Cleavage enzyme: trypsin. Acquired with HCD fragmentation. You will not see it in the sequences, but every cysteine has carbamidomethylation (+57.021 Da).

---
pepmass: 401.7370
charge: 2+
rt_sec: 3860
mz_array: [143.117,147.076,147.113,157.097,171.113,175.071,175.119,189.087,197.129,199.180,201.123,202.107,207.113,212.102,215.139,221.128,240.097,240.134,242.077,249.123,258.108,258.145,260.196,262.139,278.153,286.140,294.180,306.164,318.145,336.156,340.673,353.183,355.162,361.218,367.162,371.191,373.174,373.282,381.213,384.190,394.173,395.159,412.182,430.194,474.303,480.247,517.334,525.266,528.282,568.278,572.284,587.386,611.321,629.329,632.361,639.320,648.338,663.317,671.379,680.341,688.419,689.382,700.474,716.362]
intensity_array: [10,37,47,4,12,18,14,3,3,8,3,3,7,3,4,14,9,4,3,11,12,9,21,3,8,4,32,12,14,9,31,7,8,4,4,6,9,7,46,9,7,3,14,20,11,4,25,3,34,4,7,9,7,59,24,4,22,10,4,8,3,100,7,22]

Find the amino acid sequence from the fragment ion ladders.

Precursor neutral mass is 801.459 Da (m/z 401.7370, charge state 2+).

From a start of water plus a proton (19.018), the y ions read from the C-terminal end:
y1 147.113: +128.095 = K
y2 260.196: +113.083 = L/I
y3 373.282: +113.086 = L/I
y5 517.334: +144.052 = a mass that would fit G + S
y6 632.361: +115.027 = D
y7 689.382: +57.021 = G
What remains between the final y ion and the whole peptide (MH+)? 113.08 = L/I

The b series is read from the N-terminus and starts from a proton (1.007):
b2 171.113: +170.106 = a mass that would fit A + V, or G + L/I
b3 286.140: +115.027 = D
b5 430.194: +144.054 = a mass that would fit G + S
The gap from the last b ion to the whole peptide (MH+, less water) is 354.26, which corresponds to a stretch that the mass alone does not identify

These steps get as far as LGD<gap 144.054>LLK, leaving the gaps open. Each L may be isoleucine.

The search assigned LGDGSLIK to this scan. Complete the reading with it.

144.054: GS, 144.053 by calculation
The peptide's calculated mass is 801.460 Da.

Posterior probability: 99%
Ions assigned:
147.113	y1
260.196	y2
373.282	y3
517.334	y5
632.361	y6
689.382	y7
171.113	b2
286.140	b3
430.194	b5
671.379	y7-H2O
412.182	b5-H2O
525.266	b6-H2O
143.117	a2
258.145	a3
373.174	int DGSL